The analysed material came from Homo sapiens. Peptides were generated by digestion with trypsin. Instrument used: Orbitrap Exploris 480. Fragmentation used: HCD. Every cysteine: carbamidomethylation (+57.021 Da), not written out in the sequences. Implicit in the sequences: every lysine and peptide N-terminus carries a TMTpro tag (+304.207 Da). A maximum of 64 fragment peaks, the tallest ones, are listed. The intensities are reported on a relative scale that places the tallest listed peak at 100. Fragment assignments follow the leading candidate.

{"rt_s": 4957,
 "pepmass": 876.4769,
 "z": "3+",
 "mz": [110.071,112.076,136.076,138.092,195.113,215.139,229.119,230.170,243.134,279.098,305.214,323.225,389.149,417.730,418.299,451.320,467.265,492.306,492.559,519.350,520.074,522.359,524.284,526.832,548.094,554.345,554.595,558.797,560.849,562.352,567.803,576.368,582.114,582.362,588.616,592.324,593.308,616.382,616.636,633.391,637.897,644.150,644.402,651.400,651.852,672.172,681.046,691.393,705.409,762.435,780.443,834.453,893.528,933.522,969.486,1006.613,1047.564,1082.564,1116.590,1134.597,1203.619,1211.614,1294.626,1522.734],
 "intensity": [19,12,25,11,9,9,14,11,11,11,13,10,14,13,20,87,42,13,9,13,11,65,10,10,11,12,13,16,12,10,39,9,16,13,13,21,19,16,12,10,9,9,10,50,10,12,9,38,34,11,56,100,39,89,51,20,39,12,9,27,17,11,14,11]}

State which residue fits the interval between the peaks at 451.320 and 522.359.
The residue mass of alanine (A) is 71.037, which matches the gap of 71.039.

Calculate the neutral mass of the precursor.
Taking the proton mass 1.00728 off the m/z and then multiplying by 3 gives 2626.409 Da.

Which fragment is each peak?
  834.453 b_5
  933.522 b_6
  451.320 y_1
  522.359 y_2
  780.443 y_4
  651.400 y_3
  1047.564 b_7
  893.528 y_5
  705.409 b_4
  1134.597 b_8
  1006.613 y_6
  418.299 b_1
  229.119 internal-EV
  389.149 internal-CVE
  1294.626 b_9
  305.214 cleaved tag
  519.350 b_2
  762.435 y_4-H2O
  243.134 internal-LE
  1522.734 b_11
  633.391 y_3-H2O
  576.368 b_3
  215.139 internal-LE-CO
  1116.590 b_8-H2O

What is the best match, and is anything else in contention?
LTGEEVNSCVEVLLEEAK
Confidence: 0.99